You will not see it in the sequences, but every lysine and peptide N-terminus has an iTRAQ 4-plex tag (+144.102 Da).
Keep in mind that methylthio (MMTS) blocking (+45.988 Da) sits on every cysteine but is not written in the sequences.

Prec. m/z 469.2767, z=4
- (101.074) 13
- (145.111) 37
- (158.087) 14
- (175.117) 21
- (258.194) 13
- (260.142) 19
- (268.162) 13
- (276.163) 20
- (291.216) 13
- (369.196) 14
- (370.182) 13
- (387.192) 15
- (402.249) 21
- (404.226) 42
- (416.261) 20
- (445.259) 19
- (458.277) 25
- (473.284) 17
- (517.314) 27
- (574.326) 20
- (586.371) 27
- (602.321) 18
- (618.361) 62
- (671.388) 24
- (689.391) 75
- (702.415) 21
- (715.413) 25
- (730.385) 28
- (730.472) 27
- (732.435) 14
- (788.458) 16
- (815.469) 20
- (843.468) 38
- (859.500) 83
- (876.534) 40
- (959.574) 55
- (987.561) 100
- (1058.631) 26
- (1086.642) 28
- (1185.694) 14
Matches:
1. LAEKEQVVATLQTR, 0.99
Molecular formula: C76[13C]6H144N22[15N]2O25; Error: -5.3 ppm; Intensity explained: 65%; Cleavages seen: 12 of 13; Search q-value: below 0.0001; Precursor neutral mass: 1873.078 Da; Order not shown by the fragments: A2-E3
Matched peaks: 145.111 whole tag, 175.117 y1, 258.194 b1, 276.163 y2, 387.192 y3-NH3, 402.249 int EK, 404.226 y3, 458.277 b3, 473.284 int AEK, 517.314 y4, 602.321 int AEKE, 618.361 y5, 671.388 y6-H2O, 689.391 y6, 730.472 b4, 788.458 y7, 859.500 b5, 959.574 a6, 987.561 b6, 1086.642 b7, 1185.694 b8

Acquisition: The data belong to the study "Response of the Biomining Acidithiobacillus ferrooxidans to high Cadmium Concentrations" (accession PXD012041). The sample comes from Acidithiobacillus ferrooxidans ATCC 53993. Conditions of this sample: strain: ATCC 53993; material: cells; itraq mix: control (114), adapted to 100 mM CdSO4 (115), 60 min shock in 75 mM CdSO4 (116). Digest: trypsin. The spectra were recorded on TripleTOF 5600.